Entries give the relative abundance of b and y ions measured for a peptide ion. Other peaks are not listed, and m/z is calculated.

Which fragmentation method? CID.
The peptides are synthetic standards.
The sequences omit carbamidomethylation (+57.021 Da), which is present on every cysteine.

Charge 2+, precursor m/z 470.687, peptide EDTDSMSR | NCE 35
175.1190,1395 (y1)
245.0768,465 (b2)
262.1510,10000 (y2)
346.1245,233 (b3)
348.6527,1628 (y6++)
393.1915,6045 (y3)
461.1514,1628 (b4)
480.2235,5581 (y4)
595.2504,2325 (y5)
679.2239,465 (b6)
696.2981,1395 (y6)

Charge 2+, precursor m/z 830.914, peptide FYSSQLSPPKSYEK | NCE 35
276.1554,200 (y2)
311.1390,500 (b2)
398.1711,600 (b3)
439.2187,400 (y3)
468.2453,100 (y8++)
485.2031,200 (b4)
526.2507,1100 (y4)
568.2928,300 (b10++)
588.8166,300 (y10++)
613.2617,600 (b5)
632.3326,1000 (y11++)
654.3457,200 (y5)
675.8486,3401 (y12++)
726.3457,900 (b6)
751.3985,900 (y6)
757.3803,1100 (y13++)
813.3777,3000 (b7)
848.4512,10000 (y7)
910.4305,200 (b8)
935.4833,7202 (y8)
1048.5674,2700 (y9)
1135.5782,300 (b10)
1176.6259,400 (y10)
1222.6102,300 (b11)
1263.6580,500 (y11)
1350.6899,800 (y12)
1385.6736,500 (b12)
1514.7162,800 (b13)

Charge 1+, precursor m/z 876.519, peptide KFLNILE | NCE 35
261.1445,200 (y2)
374.2286,100 (y3)
389.2547,800 (b3)
488.2715,1300 (y4)
503.2976,500 (b4)
601.3555,1100 (y5)
616.3817,7002 (b5)
729.4658,10000 (b6)
748.4240,800 (y6)

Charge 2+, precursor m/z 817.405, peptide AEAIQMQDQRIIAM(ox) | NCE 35
237.0903,1111 (y2)
272.1241,444 (b3)
350.1744,1111 (y3)
385.2082,889 (b4)
463.2585,889 (y4)
495.7555,222 (y8++)
513.2667,444 (b5)
586.2798,2222 (b10++)
619.3596,2000 (y5)
625.3050,2888 (y10++)
642.8219,4443 (b11++)
644.3073,889 (b6)
681.8470,1333 (y11++)
699.3639,3110 (b12++)
717.3656,444 (y12++)
734.8824,5776 (b13++)
747.4182,1777 (y6)
772.3658,1111 (b7)
781.8869,667 (y13++)
862.4451,1777 (y7)
887.3928,889 (b8)
990.5037,1777 (y8)
1015.4513,667 (b9)
1121.5442,2444 (y9)
1171.5525,1555 (b10)
1249.6028,1333 (y10)
1284.6365,3333 (b11)
1397.7206,10000 (b12)
1468.7577,1333 (b13)

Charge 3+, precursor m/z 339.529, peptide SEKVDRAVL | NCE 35
132.1019,1100 (y1)
217.0819,700 (b2)
287.1714,600 (y5++)
358.1903,100 (b6++)
393.7089,300 (b7++)
400.7531,900 (y7++)
443.2431,10000 (b8++)
465.2744,400 (y8++)